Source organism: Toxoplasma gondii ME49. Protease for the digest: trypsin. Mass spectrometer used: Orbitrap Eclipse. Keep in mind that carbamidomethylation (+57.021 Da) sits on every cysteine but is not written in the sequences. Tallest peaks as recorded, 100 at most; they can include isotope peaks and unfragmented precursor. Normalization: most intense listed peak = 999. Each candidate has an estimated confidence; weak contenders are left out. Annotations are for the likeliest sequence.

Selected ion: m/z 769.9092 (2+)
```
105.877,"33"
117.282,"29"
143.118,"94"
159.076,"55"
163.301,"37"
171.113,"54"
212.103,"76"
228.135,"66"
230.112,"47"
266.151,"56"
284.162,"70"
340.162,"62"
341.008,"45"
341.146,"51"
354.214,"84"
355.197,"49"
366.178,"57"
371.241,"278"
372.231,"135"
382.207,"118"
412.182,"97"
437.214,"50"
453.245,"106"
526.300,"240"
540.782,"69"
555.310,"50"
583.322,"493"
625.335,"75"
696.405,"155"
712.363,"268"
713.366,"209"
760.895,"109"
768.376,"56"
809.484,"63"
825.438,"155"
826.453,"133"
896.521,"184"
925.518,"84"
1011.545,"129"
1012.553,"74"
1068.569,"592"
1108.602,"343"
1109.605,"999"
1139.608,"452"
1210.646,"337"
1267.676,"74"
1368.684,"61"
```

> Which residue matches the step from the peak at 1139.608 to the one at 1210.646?
The peaks are 71.038 apart, matching alanine (A) with residue mass 71.037.

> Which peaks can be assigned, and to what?
526.300: y6, 583.322: y7 +G, 696.405: y8 +L, 809.484: y9 +L, 896.521: y10 +S, 1011.545: y11 +D, 1068.569: y12 +G, 1139.608: y13 +A, 1210.646: y14 +A, 171.113: b2 +GL, 228.135: b3 +G, 354.214: y4-H2O, 355.197: y4-NH3, 382.207: b5-H2O, 453.245: b6-H2O, 143.118: a2, 159.076: int(GT), 212.103: int(GPG), 230.112: int(GTA), 1012.553: y11 isotope

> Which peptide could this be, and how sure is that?
GLGTAAGDSLLGPGPGAK
Assignment confidence: confident

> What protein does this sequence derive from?
RNA recognition motif-containing protein (TGME49_283740, S8F870), residues 131 to 148.

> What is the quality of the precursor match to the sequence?
We calculate m/z 769.9123, so the error is -4.0 ppm.

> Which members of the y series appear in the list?
y6, y7, y8, y9, y10, y11, y12, y13 and y14.

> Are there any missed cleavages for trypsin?
No missed sites.